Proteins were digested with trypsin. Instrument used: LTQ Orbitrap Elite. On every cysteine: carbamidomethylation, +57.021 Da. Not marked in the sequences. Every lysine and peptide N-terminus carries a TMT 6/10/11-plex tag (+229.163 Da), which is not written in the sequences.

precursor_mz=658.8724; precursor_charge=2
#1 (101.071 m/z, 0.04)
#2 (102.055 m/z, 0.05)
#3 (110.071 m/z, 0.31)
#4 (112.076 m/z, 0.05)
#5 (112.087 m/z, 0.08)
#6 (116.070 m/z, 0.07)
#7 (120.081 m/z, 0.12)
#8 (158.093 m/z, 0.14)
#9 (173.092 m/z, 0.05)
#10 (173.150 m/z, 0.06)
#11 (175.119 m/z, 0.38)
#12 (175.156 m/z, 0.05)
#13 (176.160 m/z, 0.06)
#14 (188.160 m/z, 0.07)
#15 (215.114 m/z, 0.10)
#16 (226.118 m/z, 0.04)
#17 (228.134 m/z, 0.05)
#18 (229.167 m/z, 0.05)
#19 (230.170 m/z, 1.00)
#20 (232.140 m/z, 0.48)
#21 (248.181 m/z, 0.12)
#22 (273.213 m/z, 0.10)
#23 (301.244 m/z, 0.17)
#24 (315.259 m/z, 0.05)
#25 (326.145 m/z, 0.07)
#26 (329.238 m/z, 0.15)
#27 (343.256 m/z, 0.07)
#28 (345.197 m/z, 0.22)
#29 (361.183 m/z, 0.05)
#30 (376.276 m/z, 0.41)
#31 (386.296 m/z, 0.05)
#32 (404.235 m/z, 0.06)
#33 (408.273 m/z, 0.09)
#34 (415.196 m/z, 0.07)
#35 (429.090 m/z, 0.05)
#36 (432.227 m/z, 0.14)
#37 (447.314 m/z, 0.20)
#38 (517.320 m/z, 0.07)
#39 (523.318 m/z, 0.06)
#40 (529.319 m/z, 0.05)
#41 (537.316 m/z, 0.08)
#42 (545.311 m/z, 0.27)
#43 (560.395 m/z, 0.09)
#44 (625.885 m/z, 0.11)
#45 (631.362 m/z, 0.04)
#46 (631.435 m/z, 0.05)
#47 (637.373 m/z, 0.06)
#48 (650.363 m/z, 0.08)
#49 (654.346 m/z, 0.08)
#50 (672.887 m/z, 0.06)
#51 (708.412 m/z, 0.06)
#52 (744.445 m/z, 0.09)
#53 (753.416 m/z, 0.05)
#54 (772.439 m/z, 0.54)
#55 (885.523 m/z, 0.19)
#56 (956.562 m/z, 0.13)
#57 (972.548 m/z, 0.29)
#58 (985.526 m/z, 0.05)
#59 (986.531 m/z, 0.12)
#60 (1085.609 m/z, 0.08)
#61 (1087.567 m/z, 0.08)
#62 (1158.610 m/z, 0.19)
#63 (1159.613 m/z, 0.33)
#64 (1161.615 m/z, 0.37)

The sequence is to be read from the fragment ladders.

At charge 2+, a precursor m/z of 658.8724 gives a neutral mass of 1315.730 Da.

For the y series, read from the C-terminus and start from water plus a proton (19.018):
y1 175.119: +156.101 = R
y2 232.140: +57.021 = G
y3 361.183: +129.043 = E
y(n) 972.548: +611.365 = a gap, left open
The gap from the last y ion to the whole peptide (MH+) is 344.19, which corresponds to D with the terminal +229.16

The b series goes from the N-terminus, and its starting value is a proton (1.007):
b1 345.197: +344.190 = D with the terminal +229.16
b2 432.227: +87.030 = S
b3 545.311: +113.084 = L/I
b5 772.439: +227.128 = perhaps A + R, or L/I + N, or Q + V (order unknown)
b6 885.523: +113.084 = L/I
b7 956.562: +71.039 = A
b8 1085.609: +129.047 = E
End of the b ladder to MH+ - H2O: 213.12 = perhaps G + R, or N + V (order unknown)

Partial sequence: DSL<gap 227.128>LAEGR. Any L could be I.

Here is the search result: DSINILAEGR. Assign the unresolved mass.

227.128: NI, 227.127 by calculation
Its calculated mass is 1315.730 Da, and the precursor gives 1315.730.

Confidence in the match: 0.99
Fragment matches:
y1 +R 175.119
y2 +G 232.140
y3 +E 361.183
y9 972.548
b1 +D 345.197
b2 +S 432.227
b3 +I 545.311
b5 +NI 772.439
b6 +L 885.523
b7 +A 956.562
b8 +E 1085.609
y1-17 158.093
y2-17 215.114
y4-17 415.196
a2 404.235
a3 517.320
a5 744.445
parent-17^2 650.363
Imm-E 102.055
Imm-R-17 112.087
tag ion 230.170